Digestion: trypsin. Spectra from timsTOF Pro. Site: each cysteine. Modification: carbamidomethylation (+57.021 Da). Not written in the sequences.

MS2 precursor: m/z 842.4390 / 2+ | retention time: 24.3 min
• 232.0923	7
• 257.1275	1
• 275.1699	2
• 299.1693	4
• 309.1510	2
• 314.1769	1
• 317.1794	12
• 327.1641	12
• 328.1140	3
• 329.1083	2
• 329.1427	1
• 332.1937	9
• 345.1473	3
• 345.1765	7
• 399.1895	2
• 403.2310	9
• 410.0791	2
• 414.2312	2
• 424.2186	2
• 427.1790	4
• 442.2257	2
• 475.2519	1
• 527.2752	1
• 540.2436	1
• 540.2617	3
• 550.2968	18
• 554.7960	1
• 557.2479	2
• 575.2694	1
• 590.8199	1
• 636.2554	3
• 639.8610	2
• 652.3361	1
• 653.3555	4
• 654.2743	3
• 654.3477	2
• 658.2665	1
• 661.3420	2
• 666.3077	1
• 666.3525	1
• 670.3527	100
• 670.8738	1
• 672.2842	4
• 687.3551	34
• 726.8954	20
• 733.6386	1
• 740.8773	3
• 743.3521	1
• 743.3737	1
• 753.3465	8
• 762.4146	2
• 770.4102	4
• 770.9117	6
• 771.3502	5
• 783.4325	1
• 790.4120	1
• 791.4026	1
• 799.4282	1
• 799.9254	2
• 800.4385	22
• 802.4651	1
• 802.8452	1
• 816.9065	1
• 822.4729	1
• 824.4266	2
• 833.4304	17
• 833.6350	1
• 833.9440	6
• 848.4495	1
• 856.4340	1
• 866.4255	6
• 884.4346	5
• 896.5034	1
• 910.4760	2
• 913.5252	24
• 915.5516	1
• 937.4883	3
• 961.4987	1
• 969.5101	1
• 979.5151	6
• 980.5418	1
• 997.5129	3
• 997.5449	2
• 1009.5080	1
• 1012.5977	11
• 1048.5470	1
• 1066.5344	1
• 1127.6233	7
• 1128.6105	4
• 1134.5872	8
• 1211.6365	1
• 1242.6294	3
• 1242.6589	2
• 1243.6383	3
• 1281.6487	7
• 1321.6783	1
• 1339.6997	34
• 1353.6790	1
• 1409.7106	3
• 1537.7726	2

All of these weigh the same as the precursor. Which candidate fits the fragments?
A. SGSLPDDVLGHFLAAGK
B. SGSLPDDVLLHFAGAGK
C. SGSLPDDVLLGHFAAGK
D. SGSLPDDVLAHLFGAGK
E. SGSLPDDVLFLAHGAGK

Answer: B, SGSLPDDVLLHFAGAGK.

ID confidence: secure
Ions assigned: 670.3527 = y13++, 1339.6997 = y13, 687.3551 = y7, 913.5252 = y9, 800.4385 = y8, 726.8954 = y14++, 550.2968 = y6, 833.4304 = parent-H2O++, 317.1794 = a4, 327.1641 = b4-H2O, 1012.5977 = y10, 332.1937 = y4, 403.2310 = y5, 1134.5872 = b11, 753.3465 = b8-H2O, 1127.6233 = y11, 232.0923 = b3, 1281.6487 = b12, 345.1765 = b4, 770.9117 = y15++ iso1, 979.5151 = b10-H2O, 866.4255 = b9-H2O, 771.3502 = b8, 884.4346 = b9, 672.2842 = b7, 770.4102 = y15++, 427.1790 = int. PDDV, 1409.7106 = b14, 997.5129 = b10, 740.8773 = b15++, 654.2743 = b7-H2O, 328.1140 = int. PDD, 1242.6589 = y12, 414.2312 = a5, 557.2479 = b6, 424.2186 = b5-H2O, 1537.7726 = b16, 275.1699 = y3, 661.3420 = y13-H2O++, 442.2257 = b5, 743.3521 = a8, 790.4120 = y16-NH3++, 896.5034 = y9-NH3, 1321.6783 = y13-H2O